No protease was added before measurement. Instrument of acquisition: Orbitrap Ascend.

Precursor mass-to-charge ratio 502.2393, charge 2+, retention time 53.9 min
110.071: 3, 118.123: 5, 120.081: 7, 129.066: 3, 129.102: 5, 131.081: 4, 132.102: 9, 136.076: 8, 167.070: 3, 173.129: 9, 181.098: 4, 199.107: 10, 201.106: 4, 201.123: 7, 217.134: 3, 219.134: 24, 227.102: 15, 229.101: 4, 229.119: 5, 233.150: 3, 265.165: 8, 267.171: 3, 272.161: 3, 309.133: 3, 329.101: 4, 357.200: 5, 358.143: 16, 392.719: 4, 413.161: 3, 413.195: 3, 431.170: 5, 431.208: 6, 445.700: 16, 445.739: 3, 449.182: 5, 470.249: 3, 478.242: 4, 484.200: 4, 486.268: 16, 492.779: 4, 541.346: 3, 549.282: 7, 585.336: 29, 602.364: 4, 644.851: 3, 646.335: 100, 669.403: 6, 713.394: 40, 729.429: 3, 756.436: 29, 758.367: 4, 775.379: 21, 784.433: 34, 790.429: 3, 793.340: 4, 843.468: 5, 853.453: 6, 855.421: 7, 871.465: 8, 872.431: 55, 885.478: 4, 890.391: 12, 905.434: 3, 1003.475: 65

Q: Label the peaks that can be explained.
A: y1 +L (132.10), y4 +SRC (478.24), y5 +A (549.28), y6 +P (646.34), y7 +E (775.38), y8 +P (872.43), b2 +MP (229.10), b3 +E (358.14), a2 (201.11), parent (1003.48)

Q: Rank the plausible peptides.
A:
1. MPEPASRCL (prob. 99%)